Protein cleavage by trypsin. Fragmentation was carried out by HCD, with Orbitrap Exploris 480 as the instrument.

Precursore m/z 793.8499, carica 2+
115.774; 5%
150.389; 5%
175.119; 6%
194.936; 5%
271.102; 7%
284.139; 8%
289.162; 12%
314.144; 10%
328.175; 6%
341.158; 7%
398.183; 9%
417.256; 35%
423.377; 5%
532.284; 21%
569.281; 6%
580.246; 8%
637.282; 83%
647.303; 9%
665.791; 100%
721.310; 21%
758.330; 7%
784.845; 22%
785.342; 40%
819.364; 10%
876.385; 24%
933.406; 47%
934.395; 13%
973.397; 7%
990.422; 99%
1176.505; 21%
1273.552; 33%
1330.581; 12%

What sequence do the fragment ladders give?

The neutral mass is 1585.685 Da for the 2+ precursor at m/z 793.8499.

Reading the y ions from the C-terminus, with water plus a proton (19.018) as the start:
y1 175.119: +156.101 = R
y ion 289.162: +114.043 = a mass that would fit N, or G + G
y ion 417.256: +128.094 = K
y ion 532.284: +115.028 = D
y ion 647.303: +115.019 = D
y ion 819.364: +172.061 = perhaps D + G (order unknown)
y ion 876.385: +57.021 = G
y ion 933.406: +57.021 = G
y ion 990.422: +57.016 = G
y ion 1176.505: +186.083 = W
y ion 1273.552: +97.047 = P
y ion 1330.581: +57.029 = G
Last y ion to whole peptide (MH+): 256.11 = a mass that would fit Q + Q

These steps get as far as [256.11]GPWGGG[172.061]DDK[114.043]R, leaving the gaps open.

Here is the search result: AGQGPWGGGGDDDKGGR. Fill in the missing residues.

256.11: AGQ, 256.117 by calculation
172.061: GD, 172.048 by calculation
114.043: GG, 114.043 by calculation
The whole peptide comes to 1585.687 Da, against 1585.685 measured.

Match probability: 0.99
Assigned peaks:
* 175.119 = y1
* 284.139 = PW internal
* 289.162 = y3
* 314.144 = b4
* 398.183 = GPWG internal
* 417.256 = y4
* 532.284 = y5
* 580.246 = b6-NH3
* 637.282 = y13^2+
* 647.303 = y6
* 665.791 = y14^2+
* 721.310 = y15-NH3^2+
* 758.330 = y16^2+
* 784.845 = precursor-H2O^2+
* 785.342 = precursor-NH3^2+
* 819.364 = y8
* 876.385 = y9
* 933.406 = y10
* 973.397 = y11-NH3
* 990.422 = y11
* 1176.505 = y12
* 1273.552 = y13
* 1330.581 = y14